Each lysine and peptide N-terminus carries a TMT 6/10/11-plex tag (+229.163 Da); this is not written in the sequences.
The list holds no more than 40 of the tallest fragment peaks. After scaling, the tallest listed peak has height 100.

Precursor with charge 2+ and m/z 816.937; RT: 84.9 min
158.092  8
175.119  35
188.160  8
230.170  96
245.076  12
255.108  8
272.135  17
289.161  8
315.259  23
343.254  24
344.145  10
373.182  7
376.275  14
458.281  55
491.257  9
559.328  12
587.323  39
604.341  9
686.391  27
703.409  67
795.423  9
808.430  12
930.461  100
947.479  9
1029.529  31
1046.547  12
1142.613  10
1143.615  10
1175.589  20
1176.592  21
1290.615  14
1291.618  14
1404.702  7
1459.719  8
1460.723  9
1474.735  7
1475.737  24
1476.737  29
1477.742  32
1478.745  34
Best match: LDEVEDVLTTNR
Confidence: almost certain, 99%
Modified residues: only the fixed ones
Chemical formula: C66[13C]4H118N17[15N]O26
Monoisotopic mass: 1631.8569 Da
Explained intensity: 78%
Cleavages seen: 9 of 11
Protein match: Complex I-49kD (ND-49, Q9V4E0)
Location: 260-271
Protein's organism: Drosophila melanogaster
Order not shown by the fragments: E5-D6
Assignments: {"158.09": "y1-NH3", "175.12": "y1", "230.17": "tag ion", "245.08": "int(DE)", "272.14": "y2-NH3", "289.16": "y2", "315.26": "a1", "343.25": "b1", "344.15": "int(DEV)", "373.18": "y3-NH3", "458.28": "b2", "491.26": "y4", "559.33": "a3", "587.32": "b3", "604.34": "y5", "686.39": "b4", "703.41": "y6", "930.46": "b6", "947.48": "y8", "1029.53": "b7", "1046.55": "y9", "1142.61": "b8", "1143.62": "b8 isotope", "1175.59": "y10", "1176.59": "y10 isotope", "1290.62": "y11", "1291.62": "y11 isotope"}

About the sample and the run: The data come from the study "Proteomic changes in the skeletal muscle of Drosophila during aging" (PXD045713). organism=Drosophila melanogaster. The study asks how the skeletal muscle proteome of Drosophila changes with age, as part of work on the ubiquitin-conjugating enzyme UBE2D/eff in proteostasis. Thoraces from young (1-week) and old (8-week) male w1118 flies (5 biological replicates each) were TMT-labelled, pooled and fractionated, so every run holds all samples. The sample: run type: fraction series; strain: w1118; material: thorax (skeletal muscle), male; mixed conditions: age 1 week and 8 weeks; fraction: 8. Proteolysis was carried out with trypsin. Fragment spectra were generated by HCD and measured on Orbitrap Fusion.